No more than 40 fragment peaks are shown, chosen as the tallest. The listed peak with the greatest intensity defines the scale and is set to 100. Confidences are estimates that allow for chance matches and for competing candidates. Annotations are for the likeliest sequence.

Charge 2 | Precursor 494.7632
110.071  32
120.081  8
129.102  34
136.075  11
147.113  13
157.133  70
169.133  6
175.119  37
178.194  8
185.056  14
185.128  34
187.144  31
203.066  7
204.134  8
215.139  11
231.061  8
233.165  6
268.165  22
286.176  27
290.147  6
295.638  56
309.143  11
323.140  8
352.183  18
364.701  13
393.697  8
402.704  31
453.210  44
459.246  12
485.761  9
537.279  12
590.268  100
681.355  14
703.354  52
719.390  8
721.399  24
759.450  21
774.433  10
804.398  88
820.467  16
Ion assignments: 175.12 [y1], 290.15 [y2], 453.21 [y3], 590.27 [y4], 295.64 [y4++], 703.35 [y5], 352.18 [y5++], 804.40 [y6], 402.70 [y6++], 459.25 [y7++], 185.13 [b2], 286.18 [b3], 393.70 [y6-H2O++], 268.17 [b3-H2O], 157.13 [a2], 485.76 [precursor-H2O++], 187.14 [LT-CO internal], 215.14 [LT internal], 110.07 [imm. H], 136.08 [imm. Y]
Candidates:
  ALTLHYDR 99%
Chemical formula: C44H69N13O13
Calculated mass: 987.5138 Da
Error: -2.0 ppm
Species: Homo sapiens
Stretches of unproven order: none

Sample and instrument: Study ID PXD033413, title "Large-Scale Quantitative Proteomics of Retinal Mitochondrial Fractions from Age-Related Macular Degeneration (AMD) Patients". The sample is from Homo sapiens. Sample conditions: material: retinal pigment epithelium, organelle-enriched fraction; clinical group: no AMD (Minnesota Grading System stage 1). Digestion protease: trypsin. Analysis was carried out on Orbitrap Fusion Lumos.